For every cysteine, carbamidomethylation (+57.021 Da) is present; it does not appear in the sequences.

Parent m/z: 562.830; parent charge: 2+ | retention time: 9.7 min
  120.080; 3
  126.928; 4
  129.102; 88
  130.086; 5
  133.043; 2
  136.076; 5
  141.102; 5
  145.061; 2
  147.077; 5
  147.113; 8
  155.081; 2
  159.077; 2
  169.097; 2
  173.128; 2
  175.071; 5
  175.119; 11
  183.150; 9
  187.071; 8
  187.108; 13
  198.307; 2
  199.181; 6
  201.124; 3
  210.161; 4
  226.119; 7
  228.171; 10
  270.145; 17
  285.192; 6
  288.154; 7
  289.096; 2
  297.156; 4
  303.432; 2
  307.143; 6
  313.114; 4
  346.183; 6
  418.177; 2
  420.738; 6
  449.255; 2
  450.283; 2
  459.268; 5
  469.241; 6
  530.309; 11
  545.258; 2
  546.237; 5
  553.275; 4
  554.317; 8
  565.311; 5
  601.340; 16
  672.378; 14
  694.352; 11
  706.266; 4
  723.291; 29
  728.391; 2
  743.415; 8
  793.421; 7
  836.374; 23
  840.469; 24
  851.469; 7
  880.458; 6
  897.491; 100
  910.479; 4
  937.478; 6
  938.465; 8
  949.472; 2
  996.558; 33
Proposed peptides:
#1 KVGPAAAAIGNR, very strong
Mods: none
Elemental formula: C48H85N17O14
Monoisotopic mass: 1123.6462 Da
Intensity explained: 45%
Bonds covered: 10 of 11
Explained peaks:
175.119	y1 +R
346.183	y3 +GN
459.268	y4 +I
530.309	y5 +A
601.340	y6 +A
672.378	y7 +A
743.415	y8 +A
840.469	y9 +P
420.738	y9²⁺
897.491	y10 +G
996.558	y11 +V
228.171	b2 +KV
285.192	b3 +G
880.458	y10-NH3
210.161	b2-H2O
554.317	p-NH3²⁺
141.102	PA-CO internal
155.081	GP internal
169.097	PA internal
226.119	GPA internal
297.156	GPAA internal

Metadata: Digestion enzyme: trypsin. MS2 fragmentation method: HCD.